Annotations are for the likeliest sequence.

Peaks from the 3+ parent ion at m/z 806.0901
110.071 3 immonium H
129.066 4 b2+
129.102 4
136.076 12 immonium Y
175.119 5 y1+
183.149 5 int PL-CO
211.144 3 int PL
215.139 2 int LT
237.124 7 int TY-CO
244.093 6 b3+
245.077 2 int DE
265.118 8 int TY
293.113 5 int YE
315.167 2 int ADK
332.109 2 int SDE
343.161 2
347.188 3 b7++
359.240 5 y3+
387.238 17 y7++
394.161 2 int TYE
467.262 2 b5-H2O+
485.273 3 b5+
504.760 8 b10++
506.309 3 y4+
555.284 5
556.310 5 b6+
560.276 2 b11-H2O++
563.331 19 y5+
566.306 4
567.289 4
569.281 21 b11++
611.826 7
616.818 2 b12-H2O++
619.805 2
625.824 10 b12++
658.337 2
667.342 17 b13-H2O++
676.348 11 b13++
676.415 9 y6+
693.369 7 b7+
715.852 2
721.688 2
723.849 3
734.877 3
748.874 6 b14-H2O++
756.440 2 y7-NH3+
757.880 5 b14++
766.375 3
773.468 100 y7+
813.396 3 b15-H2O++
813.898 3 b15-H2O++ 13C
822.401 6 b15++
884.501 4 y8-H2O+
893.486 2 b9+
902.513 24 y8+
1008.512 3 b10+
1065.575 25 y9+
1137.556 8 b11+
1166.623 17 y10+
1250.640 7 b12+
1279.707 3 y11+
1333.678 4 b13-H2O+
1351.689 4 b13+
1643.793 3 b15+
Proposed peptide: GADKLAHLSDELTYEPLGFAIR (99%)
PTMs: none | Explained intensity: 91% | Cleavages seen: 17 of 21 | Source protein: Glutamine-binding periplasmic protein (SMUL_0182, A0AA86AJM3) | Organism: Sulfurospirillum multivorans | Precursor neutral mass: 2415.248 Da | Residues the ladder does not order: G1-A2, K4-L5, L8-S9, A20-I21

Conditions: The study covers Sulfurospirillum multivorans and Sulfurospirillum cavolei NBRC 109482. Sample details: material: cells; extract: crude extract, short SDS gel cleanup. Cleavage enzyme: trypsin. Instrument: Orbitrap Fusion, HCD.